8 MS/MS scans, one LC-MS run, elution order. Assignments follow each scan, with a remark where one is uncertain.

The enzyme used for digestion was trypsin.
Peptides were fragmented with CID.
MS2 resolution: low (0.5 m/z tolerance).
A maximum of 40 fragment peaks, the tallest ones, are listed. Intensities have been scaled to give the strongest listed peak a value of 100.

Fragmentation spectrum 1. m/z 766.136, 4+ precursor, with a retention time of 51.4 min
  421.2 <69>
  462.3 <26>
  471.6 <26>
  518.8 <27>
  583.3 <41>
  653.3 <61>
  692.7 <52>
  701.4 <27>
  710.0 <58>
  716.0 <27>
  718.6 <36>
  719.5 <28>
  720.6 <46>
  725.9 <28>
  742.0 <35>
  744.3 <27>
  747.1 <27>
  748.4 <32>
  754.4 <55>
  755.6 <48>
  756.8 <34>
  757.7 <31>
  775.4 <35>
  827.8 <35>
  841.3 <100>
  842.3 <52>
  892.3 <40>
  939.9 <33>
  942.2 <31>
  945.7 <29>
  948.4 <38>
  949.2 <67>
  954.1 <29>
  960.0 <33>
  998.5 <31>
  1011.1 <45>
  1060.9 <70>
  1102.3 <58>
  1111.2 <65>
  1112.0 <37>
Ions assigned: 421.2 [y4+] | 744.3 [y7+ +PEP] | 841.3 [y8+ +P] | 518.8 [b9++] | 775.4 [b15++] | 1111.2 [b21++] | 842.3 [y8+ isotope]
Proposed peptide: LLSVRLC(+57.02)PPVSGQAAMDIVVNPPEPGEES (confidence 90%)
Bond coverage: 5 of 28 | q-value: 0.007 | Specificity: one end was not made by the enzyme

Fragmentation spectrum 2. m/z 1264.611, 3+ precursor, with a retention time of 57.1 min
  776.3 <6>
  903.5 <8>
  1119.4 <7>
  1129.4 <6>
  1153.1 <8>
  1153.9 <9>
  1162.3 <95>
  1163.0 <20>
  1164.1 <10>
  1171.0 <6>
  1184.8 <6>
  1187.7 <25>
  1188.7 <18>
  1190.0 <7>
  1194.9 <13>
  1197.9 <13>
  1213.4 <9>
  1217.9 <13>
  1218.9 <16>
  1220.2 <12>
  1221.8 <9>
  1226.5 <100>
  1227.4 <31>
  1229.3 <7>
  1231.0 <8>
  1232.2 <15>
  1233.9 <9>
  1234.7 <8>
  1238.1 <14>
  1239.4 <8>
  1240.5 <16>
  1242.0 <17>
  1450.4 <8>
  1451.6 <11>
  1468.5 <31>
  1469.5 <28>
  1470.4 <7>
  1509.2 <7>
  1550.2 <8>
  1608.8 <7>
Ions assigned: 903.5 [y9+] | 1162.3 [y22++] | 1226.5 [y23++ +Q] | 1608.8 [y30++] | 1187.7 [y33+++ +PSC(+57.02)] | 1239.4 [b11+] | 1468.5 [b13+ +TQ] | 1509.2 [b27++] | 1153.1 [y22-H2O++] | 1451.6 [b13-NH3+] | 1550.2 [b28-H2O++] | 1469.5 [b13+ isotope]
Proposed peptide: ETPSC(+57.02)PKPVQDTQPPESPVENSEQLLQTNSGAVAR selected as M+1 (confidence 60%)

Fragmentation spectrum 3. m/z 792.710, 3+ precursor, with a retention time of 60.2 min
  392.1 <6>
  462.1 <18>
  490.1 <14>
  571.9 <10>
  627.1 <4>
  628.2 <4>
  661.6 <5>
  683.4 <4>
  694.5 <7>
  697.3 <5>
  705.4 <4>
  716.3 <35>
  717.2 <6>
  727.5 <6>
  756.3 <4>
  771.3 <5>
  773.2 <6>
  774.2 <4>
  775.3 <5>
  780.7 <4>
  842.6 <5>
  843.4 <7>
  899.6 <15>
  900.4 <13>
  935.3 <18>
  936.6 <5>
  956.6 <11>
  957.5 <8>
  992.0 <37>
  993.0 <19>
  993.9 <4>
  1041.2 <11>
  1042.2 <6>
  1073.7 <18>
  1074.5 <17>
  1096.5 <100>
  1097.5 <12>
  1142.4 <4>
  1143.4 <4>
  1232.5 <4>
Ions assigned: 571.9 [y9++]
Proposed peptide: SFEVSEMYIFGKFEAFC(+57.02)KR selected as M+1 (confidence 25%); else PINMVNLEKETNGYSGMWHR (confidence 5%)
More than one peptide fits the precursor and some of the fragments.

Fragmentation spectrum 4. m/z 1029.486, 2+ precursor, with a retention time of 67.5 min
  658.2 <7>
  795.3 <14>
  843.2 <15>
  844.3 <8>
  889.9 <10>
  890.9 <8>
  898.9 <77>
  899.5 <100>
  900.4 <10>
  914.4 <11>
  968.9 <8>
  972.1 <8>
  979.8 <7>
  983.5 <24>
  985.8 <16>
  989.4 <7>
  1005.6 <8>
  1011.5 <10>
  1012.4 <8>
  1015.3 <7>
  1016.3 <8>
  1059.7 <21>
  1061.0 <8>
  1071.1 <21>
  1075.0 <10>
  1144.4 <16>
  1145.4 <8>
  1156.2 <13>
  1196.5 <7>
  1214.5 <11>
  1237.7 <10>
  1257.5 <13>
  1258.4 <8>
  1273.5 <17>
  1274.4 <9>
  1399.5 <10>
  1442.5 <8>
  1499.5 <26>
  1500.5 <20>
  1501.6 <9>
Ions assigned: 972.1 [y8+] | 1273.5 [y11+ +GPF] | 843.2 [y16++] | 979.8 [y19++ +CAV] | 1399.5 [b15+] | 658.2 [a8+] | 1274.4 [y11+ isotope]
Proposed peptide: VCAVNAAGVGPFSEPSDFYK (confidence 55%)

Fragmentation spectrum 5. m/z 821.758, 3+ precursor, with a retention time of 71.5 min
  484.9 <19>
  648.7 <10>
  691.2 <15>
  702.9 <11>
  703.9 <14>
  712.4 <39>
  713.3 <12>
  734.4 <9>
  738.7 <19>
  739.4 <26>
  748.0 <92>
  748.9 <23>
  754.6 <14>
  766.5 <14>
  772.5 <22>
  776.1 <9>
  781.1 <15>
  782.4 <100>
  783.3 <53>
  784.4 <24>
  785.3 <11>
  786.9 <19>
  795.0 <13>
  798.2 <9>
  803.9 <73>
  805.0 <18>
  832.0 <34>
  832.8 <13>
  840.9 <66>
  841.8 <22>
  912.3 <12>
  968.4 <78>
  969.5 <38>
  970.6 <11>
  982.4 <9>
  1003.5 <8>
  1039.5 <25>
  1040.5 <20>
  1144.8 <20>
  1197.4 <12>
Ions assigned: 782.4 [y7+] | 968.4 [y8+ +W] | 484.9 [y8++] | 1039.5 [y9+ +A] | 648.7 [b12++] | 712.4 [b14++ +GA] | 748.0 [b15++ +A] | 840.9 [b16++ +W] | 1144.8 [b22++] | 738.7 [b15-H2O++] | 832.0 [b16-H2O++] | 982.4 [a9+] | 783.3 [y7+ isotope] | 969.5 [y8+ isotope] | 1040.5 [y9+ isotope]
Proposed peptide: QIEGHTIC(+57.02)ALGDGAAWPVQGLIR selected as M+1 (confidence 60%)

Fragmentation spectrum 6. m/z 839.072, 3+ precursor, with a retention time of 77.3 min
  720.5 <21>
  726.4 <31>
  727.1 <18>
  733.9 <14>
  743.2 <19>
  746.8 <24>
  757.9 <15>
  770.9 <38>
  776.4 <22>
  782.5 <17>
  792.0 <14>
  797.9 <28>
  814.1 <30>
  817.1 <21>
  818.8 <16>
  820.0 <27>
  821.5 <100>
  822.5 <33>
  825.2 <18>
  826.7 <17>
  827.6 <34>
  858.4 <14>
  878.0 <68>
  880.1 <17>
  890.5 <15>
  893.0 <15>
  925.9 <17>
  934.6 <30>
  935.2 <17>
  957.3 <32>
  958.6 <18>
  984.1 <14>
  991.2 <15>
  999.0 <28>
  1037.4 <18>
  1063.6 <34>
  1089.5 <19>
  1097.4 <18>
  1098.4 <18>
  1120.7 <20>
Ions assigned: 720.5 [y11++] | 770.9 [y12++ +T] | 821.5 [y13++ +T] | 878.0 [y14++ +L] | 934.6 [y15++ +L] | 999.0 [y16++ +E] | 1063.6 [y17++ +E]
Proposed peptide: Q(+0.98)FLEELLTTQC(+57.02)DRFSQEEIK (confidence 85%)
Bond coverage: 7 of 19

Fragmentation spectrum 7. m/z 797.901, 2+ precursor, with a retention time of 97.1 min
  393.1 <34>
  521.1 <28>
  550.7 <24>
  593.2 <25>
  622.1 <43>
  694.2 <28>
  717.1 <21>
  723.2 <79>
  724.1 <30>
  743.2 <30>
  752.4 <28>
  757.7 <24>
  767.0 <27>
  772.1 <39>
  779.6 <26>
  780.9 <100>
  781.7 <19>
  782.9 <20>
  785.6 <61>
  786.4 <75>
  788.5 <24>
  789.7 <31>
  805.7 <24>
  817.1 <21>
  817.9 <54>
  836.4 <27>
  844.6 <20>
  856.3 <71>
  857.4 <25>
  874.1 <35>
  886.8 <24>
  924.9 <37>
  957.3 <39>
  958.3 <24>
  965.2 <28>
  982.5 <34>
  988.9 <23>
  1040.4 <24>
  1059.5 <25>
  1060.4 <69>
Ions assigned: 788.5 [precursor-H2O++]
Proposed peptide: TSDC(+57.02)TATKVPKTER selected as M+1 (confidence 55%)

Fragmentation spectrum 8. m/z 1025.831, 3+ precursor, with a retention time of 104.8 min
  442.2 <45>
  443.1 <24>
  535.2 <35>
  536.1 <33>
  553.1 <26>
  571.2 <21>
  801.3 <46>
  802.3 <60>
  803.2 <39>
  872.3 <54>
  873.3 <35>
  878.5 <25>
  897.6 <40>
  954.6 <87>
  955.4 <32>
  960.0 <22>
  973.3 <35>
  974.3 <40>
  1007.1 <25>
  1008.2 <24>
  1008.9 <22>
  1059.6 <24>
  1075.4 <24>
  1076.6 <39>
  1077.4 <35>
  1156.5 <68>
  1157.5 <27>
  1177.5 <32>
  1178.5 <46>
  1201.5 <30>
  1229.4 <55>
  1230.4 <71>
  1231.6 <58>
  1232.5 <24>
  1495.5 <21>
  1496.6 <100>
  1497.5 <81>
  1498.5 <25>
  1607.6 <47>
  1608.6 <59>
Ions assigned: 1059.6 [y8+] | 1156.5 [y9+ +P] | 802.3 [y13++] | 878.5 [b16++] | 960.0 [b17++ +Y] | 1177.5 [b11-H2O+] | 1157.5 [y9+ isotope]
Proposed peptide: FVPSSLSWYGAYLVNAYPLDMSQYFR selected as M+1 (confidence 55%)